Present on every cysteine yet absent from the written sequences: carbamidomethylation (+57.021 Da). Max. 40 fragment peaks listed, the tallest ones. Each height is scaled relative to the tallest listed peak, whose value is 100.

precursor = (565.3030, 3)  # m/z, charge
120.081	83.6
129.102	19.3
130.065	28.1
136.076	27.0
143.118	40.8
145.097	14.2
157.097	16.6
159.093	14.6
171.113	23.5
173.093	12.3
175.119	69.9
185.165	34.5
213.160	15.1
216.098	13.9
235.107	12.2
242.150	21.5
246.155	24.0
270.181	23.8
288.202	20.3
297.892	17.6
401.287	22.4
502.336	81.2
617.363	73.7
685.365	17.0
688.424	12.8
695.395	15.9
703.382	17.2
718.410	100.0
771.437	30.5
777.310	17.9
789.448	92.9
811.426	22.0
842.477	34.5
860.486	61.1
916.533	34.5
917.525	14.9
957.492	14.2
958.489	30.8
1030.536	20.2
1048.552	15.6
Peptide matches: {"VGLAFSAGMAATDTLLR": "almost certain"}
Error: +0.2 ppm; Explained intensity: 77%; Bond coverage: 12 of 16; From protein: Cystathionine gamma-synthase, PLP-dependent (metB, Q0RSL0); Location: 75-91; Protein's organism: Frankia alni; Precursor neutral mass: 1692.887 Da
Marked peaks:
120.081	83.6 immonium F
129.102	19.3 a2
130.065	28.1 ?
136.076	27.0 ?
143.118	40.8 int(GL-CO)
145.097	14.2 int(AT-CO)
157.097	16.6 b2
159.093	14.6 ?
171.113	23.5 int(GL)
173.093	12.3 int(AT)
175.119	69.9 y1
185.165	34.5 ?
213.160	15.1 ?
216.098	13.9 int(SAG)
235.107	12.2 int(FS)
242.150	21.5 int(GLA)
246.155	24.0 ?
270.181	23.8 b3
288.202	20.3 y2
297.892	17.6 ?
401.287	22.4 y3
502.336	81.2 y4
617.363	73.7 y5
685.365	17.0 b8-H2O
688.424	12.8 ?
695.395	15.9 ?
703.382	17.2 b8
718.410	100.0 y6
771.437	30.5 y7-H2O
777.310	17.9 ?
789.448	92.9 y7
811.426	22.0 ?
842.477	34.5 y8-H2O
860.486	61.1 y8
916.533	34.5 ?
917.525	14.9 ?
957.492	14.2 ?
958.489	30.8 b11-H2O
1030.536	20.2 y10-H2O
1048.552	15.6 y10

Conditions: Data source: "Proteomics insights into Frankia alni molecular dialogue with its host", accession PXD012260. Sample origin: Frankia alni ACN14a. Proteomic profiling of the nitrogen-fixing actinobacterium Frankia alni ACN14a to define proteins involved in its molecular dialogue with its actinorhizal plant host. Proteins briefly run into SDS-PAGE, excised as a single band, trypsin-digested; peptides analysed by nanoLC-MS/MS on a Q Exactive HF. Recorded for this sample: strain: ACN14a. Enzyme used for proteolysis: trypsin.